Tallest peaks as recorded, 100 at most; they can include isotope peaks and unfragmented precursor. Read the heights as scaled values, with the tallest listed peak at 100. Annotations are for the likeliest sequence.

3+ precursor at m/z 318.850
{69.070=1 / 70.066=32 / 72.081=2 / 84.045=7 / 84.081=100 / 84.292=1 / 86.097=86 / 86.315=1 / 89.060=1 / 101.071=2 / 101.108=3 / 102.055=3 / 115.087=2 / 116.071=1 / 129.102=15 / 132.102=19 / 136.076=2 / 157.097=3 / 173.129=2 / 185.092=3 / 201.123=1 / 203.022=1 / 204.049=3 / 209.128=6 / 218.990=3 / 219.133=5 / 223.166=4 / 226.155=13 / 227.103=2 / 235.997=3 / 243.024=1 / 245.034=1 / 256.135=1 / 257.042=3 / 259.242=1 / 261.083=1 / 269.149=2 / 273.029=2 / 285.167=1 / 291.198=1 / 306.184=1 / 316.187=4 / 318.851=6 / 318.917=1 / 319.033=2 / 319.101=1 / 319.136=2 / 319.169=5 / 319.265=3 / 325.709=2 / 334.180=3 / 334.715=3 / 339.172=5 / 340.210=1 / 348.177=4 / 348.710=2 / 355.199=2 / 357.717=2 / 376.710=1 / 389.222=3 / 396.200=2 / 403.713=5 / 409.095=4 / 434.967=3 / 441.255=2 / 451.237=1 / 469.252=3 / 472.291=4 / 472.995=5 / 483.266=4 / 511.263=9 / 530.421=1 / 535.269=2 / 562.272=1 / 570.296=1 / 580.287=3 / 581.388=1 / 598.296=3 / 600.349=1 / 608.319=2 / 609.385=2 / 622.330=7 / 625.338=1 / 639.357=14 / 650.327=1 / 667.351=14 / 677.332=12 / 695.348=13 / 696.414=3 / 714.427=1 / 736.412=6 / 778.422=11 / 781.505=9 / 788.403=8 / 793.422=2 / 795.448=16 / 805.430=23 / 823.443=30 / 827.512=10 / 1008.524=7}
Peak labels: 132.102 y(1) +L, 219.133 y(2) +S, 316.187 y(3) +P, 472.291 y(4) +R, 600.349 y(5) +Q, 226.155 b(2) +KP, 355.199 b(3) +E, 639.357 b(5) +QR, 736.412 b(6) +P, 823.443 b(7) +S, 201.123 y(2)-H2O, 209.128 b(2)-NH3, 622.330 b(5)-NH3, 805.430 b(7)-H2O, 403.713 b(7)-NH3++, 101.108 a(1), 795.448 a(7), 318.851 parent+++, 157.097 int(PS-CO), 185.092 int(PS), 227.103 int(PE), 285.167 int(QR), 469.252 int(QRPS), 511.263 int(PEQR), 608.319 int(PEQRP), 695.348 int(PEQRPS), 70.066 imm P, 84.045 imm E-H2O, 84.081 imm K-NH3, 86.097 imm L/I, 101.071 imm Q, 102.055 imm E
Proposed peptides:
1. KPEQRPSL: confident
Formula: C41H71N13O13
Calculated monoisotopic mass: 953.5294 Da
Explained intensity: 67%
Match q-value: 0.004
Protein match: Sterol regulatory element-binding protein 1 (SREBF1, P36956)
Species: Homo sapiens
Stretches of unproven order: K1-P2

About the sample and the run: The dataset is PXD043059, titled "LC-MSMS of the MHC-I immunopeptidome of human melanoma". The sample is from Homo sapiens. Sample conditions: extract: MHC class I immunoprecipitated peptides. No protease was used to prepare these peptides. The instrument in this experiment was orbitrap.